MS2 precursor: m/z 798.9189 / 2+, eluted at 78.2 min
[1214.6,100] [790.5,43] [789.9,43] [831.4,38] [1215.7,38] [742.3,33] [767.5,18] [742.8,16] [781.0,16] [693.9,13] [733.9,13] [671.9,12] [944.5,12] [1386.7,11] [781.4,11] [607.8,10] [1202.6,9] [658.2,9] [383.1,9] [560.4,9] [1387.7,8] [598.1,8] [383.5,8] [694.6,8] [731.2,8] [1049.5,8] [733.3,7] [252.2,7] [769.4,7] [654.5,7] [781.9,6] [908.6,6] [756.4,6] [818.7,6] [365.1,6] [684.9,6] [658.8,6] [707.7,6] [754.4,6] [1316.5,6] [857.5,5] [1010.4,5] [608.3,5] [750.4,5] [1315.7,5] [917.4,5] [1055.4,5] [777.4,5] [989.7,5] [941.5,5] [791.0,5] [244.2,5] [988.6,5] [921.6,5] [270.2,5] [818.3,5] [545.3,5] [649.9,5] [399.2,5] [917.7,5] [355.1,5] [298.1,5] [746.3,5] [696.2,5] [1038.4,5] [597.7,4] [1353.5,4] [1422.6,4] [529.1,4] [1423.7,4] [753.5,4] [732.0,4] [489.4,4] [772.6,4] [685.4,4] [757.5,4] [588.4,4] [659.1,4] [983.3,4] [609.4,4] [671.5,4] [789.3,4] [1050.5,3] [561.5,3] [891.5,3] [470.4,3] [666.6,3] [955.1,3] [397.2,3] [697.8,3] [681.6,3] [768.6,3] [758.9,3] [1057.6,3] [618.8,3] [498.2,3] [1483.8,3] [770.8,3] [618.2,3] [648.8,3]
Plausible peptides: {"IPATPEAVEEAWKR": "99%"}
Explained intensity: 38%
Bond coverage: 9 of 13
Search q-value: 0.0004
Source protein: Enoyl reductase (ER) domain-containing protein (AB1Y20_020016, A0AB34JWU6)
Residues: 325-338
Protein's organism: Prymnesium parvum
Observed mass: 1595.823 Da
Order taken from the database: P5-E6, A7-V8, W12-R14
Peak labels: [(365.1, "b4-H2O+"), (383.1, "b4+"), (489.4, "y3+"), (560.4, "y4+"), (561.5, "y4+ isotope"), (607.8, "y10++"), (658.2, "y11++"), (671.5, "y5-H2O+"), (693.9, "y12++"), (742.3, "y13++"), (789.9, "p-H2O++"), (818.3, "y6+"), (908.6, "b9+"), (988.6, "y8+"), (1214.6, "y10+"), (1215.7, "y10+ isotope"), (1315.7, "y11+"), (1386.7, "y12+"), (1387.7, "y12+ isotope"), (1483.8, "y13+")]

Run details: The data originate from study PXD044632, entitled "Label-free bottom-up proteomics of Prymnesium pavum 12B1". The sample derives from Prymnesium parvum. The sample: strain: 12B1; material: lyophilized cell pellet; extract: tryptic peptides (urea/SDS lysate). The digestion used trypsin. The instrument in this experiment was Orbitrap Fusion; ions were fragmented by CID. MS2 resolution: low (0.5 m/z tolerance).